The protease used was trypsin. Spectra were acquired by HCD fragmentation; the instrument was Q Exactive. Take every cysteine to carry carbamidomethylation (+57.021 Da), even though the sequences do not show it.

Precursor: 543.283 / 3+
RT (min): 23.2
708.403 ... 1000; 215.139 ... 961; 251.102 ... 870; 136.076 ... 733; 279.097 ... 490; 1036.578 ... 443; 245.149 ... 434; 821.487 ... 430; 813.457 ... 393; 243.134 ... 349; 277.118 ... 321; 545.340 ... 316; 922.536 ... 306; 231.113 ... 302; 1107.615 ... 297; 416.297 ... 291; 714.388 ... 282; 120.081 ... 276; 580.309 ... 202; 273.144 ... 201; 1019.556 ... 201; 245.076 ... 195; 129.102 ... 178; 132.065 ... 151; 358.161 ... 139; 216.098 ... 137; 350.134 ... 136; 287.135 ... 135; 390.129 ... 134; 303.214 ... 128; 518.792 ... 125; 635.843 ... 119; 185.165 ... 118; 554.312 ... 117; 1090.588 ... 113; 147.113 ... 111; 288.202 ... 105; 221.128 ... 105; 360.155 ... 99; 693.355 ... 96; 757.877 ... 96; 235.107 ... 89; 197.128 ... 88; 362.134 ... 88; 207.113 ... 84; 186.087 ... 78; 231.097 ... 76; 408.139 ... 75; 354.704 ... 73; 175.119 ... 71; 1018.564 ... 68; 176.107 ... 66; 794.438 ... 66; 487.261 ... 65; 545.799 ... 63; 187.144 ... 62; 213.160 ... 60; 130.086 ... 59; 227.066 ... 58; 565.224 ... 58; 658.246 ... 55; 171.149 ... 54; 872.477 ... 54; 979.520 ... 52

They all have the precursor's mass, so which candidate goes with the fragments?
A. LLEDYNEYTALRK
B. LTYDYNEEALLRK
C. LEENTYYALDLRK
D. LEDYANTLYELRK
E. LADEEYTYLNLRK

Answer: D (LEDYANTLYELRK).

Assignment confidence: confident
Explained peaks:
| m/z | ion |
|---|---|
| 147.113 | y1 |
| 303.214 | y2 |
| 416.297 | y3 |
| 545.340 | y4 |
| 708.403 | y5 |
| 354.704 | y5^2+ |
| 821.487 | y6 |
| 922.536 | y7 |
| 1036.578 | y8 |
| 518.792 | y8^2+ |
| 1107.615 | y9 |
| 554.312 | y9^2+ |
| 635.843 | y10^2+ |
| 693.355 | y11^2+ |
| 757.877 | y12^2+ |
| 243.134 | b2 |
| 358.161 | b3 |
| 129.102 | y1-18 |
| 130.086 | y1-17 |
| 1018.564 | y8-18 |
| 1019.556 | y8-17 |
| 1090.588 | y9-17 |
| 545.799 | y9-17^2+ |
| 215.139 | a2 |
| 186.087 | internal-AN |
| 207.113 | internal-YA-28 |
| 216.098 | internal-NT |
| 227.066 | internal-ED-18 |
| 235.107 | internal-YA |
| 245.076 | internal-ED |
| 251.102 | internal-DY-28 |
| 279.097 | internal-DY |
| 287.135 | internal-ANT |
| 350.134 | internal-DYA |
| 390.129 | internal-EDY-18 |
| 408.139 | internal-EDY |
| 136.076 | immonium Y |